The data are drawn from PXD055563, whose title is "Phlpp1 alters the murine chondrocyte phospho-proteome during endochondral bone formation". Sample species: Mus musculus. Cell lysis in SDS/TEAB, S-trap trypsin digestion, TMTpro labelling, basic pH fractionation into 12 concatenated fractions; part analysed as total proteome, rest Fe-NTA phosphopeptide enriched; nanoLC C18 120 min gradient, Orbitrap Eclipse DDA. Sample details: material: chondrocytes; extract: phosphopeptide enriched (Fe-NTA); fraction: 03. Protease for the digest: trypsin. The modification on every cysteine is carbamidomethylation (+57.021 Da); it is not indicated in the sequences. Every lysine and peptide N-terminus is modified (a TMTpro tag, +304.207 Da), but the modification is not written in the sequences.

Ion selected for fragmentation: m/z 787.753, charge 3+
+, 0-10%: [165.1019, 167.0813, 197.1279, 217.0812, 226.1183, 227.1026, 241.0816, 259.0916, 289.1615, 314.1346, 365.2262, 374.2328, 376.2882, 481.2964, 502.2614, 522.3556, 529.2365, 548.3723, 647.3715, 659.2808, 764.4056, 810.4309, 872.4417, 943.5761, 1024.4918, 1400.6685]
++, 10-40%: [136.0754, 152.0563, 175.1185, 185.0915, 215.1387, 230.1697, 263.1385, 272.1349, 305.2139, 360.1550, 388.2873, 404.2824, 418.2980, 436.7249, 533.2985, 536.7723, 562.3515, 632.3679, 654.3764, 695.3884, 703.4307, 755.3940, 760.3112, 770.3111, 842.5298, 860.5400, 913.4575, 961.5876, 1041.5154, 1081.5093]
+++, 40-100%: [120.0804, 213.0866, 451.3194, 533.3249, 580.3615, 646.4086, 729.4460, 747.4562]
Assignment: VELTITPDFQW[+31.9898]DEK (90%)
Modifications: dioxidation on W11; Chemical formula: C95[13C]14H167N19[15N]4O34; Explained intensity: 65%; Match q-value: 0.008; Measured neutral mass: 2360.237 Da; Residues the ladder does not order: P7-F9
Peak identities:
ion	m/z
b4	747.4562
y1	451.3194
immonium F	120.0804
b3	646.4086
internal-PD	213.0866
b4-H2O	729.4460
b2	533.3249
y2	580.3615
y3	695.3884
b6	961.5876
cleaved tag	305.2139
b1	404.2824
b5	860.5400
y4	913.4575
b5-H2O	842.5298
internal-PDF	360.1550
y2-H2O	562.3515
internal-PD-CO	185.0915
y5	1041.5154
internal-LT	215.1387
y8	1400.6685
y5-NH3	1024.4918
a1	376.2882
b6-H2O	943.5761
internal-TPD	314.1346
internal-LT-H2O	197.1279